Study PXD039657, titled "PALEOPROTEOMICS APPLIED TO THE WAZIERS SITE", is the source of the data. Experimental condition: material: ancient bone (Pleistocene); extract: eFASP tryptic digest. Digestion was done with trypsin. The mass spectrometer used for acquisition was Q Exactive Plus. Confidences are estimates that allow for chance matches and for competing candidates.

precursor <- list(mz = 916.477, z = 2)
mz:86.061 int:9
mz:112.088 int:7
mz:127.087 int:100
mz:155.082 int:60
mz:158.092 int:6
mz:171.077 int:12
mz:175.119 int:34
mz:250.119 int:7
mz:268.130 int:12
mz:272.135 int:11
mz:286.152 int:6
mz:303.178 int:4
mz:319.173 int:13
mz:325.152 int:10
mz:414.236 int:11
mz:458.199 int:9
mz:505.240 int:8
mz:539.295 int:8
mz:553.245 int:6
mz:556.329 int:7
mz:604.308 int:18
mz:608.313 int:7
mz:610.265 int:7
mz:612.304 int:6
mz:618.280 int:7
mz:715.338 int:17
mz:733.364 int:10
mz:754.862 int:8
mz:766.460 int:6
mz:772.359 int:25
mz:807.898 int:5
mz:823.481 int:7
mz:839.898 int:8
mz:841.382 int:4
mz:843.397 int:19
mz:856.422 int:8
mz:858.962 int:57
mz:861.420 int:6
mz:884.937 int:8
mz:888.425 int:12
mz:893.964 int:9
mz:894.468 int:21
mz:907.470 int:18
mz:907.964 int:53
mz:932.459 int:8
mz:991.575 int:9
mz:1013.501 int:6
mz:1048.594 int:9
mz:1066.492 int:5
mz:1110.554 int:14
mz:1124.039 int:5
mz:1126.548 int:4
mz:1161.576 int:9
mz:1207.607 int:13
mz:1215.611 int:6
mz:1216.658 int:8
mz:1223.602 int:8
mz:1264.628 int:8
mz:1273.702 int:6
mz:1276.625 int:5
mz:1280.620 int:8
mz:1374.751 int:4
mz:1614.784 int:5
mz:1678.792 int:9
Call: DRGETGPAGPAGPIGPVGAR
Certainty: very strong, 99%
PTMs: none | Chemical formula: C77H126N26O26 | Intensity explained: 33% | Bonds covered: 11 of 19 | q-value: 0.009 | Source protein: Collagen alpha-1(I) chain (COL1A1, P02453) | Neutral mass: 1830.939 Da | Cleavage: one end was not made by the enzyme | Stretches of unproven order: G3-E4, G6-A8, P10-A11, P13-I14, G15-V17, G18-A19
Annotated peaks: 112.088 -> imm(R-17), 158.092 -> y1-17, 175.119 -> y1, 272.135 -> b2, 286.152 -> y3-17, 303.178 -> y3, 458.199 -> b4, 505.240 -> b11^2, 539.295 -> y6-17, 766.460 -> y8, 823.481 -> y9, 841.382 -> b9, 858.962 -> y19^2, 907.470 -> parent-18^2, 907.964 -> parent-17^2, 991.575 -> y11, 1048.594 -> y12, 1066.492 -> b12, 1273.702 -> y15, 1276.625 -> b14, 1374.751 -> y16